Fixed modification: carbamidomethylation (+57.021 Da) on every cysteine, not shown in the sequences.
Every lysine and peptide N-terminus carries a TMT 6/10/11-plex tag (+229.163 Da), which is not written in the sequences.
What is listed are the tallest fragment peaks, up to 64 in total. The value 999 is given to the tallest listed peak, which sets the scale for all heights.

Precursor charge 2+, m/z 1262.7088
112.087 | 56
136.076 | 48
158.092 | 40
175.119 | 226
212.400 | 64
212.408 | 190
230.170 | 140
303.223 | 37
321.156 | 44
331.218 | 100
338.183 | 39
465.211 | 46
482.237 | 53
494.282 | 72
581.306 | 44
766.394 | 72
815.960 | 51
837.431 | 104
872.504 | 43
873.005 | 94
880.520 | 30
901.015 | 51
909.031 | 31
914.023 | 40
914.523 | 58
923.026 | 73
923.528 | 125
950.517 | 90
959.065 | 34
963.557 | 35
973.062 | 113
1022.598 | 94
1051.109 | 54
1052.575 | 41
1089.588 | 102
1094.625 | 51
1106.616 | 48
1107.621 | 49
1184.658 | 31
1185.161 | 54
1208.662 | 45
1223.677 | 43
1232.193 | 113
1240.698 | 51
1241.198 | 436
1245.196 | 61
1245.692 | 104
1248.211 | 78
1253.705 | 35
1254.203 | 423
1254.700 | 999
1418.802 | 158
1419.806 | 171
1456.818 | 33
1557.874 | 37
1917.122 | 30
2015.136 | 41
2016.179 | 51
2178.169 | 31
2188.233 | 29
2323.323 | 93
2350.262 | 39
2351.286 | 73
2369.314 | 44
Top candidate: TYGTNAIRPIGVSAITVVGSYR - 0.99
Modifications: only the fixed ones
Error: +0.7 ppm
Share of listed intensity explained: 63%
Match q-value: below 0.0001
From protein: Uncharacterized protein (Synpcc7942_1434, Q31NA5)
Location: 116-137
Organism: Synechococcus elongatus
Residues whose order the peaks leave open: G3-N5, P9-I10, G11-V12, S13-A14, G19-S20
What each peak is: y1 = 175.119, y2 = 338.183, y4 = 482.237, y5 = 581.306, y10 = 1052.575, y12 = 1208.662, y14 = 1418.802, b1 = 331.218, b2 = 494.282, b5 = 766.394, b6 = 837.431, b7 = 950.517, b8 = 1106.616, b14^2 = 815.960, b15^2 = 872.504, b16^2 = 923.026, y1-NH3 = 158.092, y2-NH3 = 321.156, y4-NH3 = 465.211, y15-NH3 = 1557.874, b8-NH3 = 1089.588, b16-H2O^2 = 914.023, b17-H2O^2 = 963.557, a1 = 303.223, p-H2O^2 = 1253.705, p-NH3^2 = 1254.203, imm. R-NH3 = 112.087, imm. Y = 136.076, intact tag = 230.170, b16-H2O^2+i = 914.523, b16^2+i = 923.528, b8+i = 1107.621, p-NH3^2+i = 1254.700, y14+i = 1419.806

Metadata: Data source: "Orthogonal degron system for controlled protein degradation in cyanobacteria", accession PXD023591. Sampled organism(s): Synechococcus elongatus PCC 7942 = FACHB-805. The study installs and optimizes an orthogonal degron system for inducible, controlled protein degradation in the cyanobacterium Synechococcus elongatus PCC 7942. Proteome-wide effects were assessed by TMT-labelled quantitative proteomics comparing uninduced cultures with cultures induced for 2 h and 4 h, three replicates each, all multiplexed in one run. Recorded for this sample: strain: PCC 7942; method: TMT labelling, nanoLC-MS/MS Q Exactive HF-X, HCD DDA; mixed conditions: uninduced, 2 h induced, 4 h induced degron system (3 replicates each). Enzyme: trypsin.